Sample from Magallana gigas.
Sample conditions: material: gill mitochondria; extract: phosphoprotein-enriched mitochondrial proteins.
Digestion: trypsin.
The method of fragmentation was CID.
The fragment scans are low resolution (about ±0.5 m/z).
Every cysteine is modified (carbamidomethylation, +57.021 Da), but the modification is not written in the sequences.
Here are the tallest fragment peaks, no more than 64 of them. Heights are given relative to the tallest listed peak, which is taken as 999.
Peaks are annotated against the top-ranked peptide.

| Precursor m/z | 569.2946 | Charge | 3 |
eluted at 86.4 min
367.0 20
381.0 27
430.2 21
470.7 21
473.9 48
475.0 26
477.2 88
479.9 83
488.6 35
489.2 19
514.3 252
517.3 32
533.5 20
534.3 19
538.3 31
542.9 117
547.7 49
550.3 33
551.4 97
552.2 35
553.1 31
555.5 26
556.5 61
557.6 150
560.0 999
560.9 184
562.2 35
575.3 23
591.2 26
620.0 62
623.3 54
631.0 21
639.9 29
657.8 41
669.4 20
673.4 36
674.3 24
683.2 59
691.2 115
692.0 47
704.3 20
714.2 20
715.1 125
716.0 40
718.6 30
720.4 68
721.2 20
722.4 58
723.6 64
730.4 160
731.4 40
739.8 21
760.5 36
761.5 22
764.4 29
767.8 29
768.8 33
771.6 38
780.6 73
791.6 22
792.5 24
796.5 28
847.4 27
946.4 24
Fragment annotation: y5 = 560.0; y6 +L = 673.4; y7 +G = 730.4; y9 +SE = 946.4; b7 = 760.5; b8 +S = 847.4; b9-18^2 = 479.9; b14-18^2 = 715.1; y5+i = 560.9; y7+i = 731.4; b7+i = 761.5
Peptide call: GKLEQGFSEGLDNALK
Confidence: almost certain, 99%
Chemical formula: C74H120N20O26; Calculated monoisotopic mass: 1704.8683 Da; Precursor error: -3.7 ppm; Explained intensity: 42%; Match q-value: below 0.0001; Measured neutral mass: 1704.862 Da; Order not shown by the fragments: G1-F7, D12-K16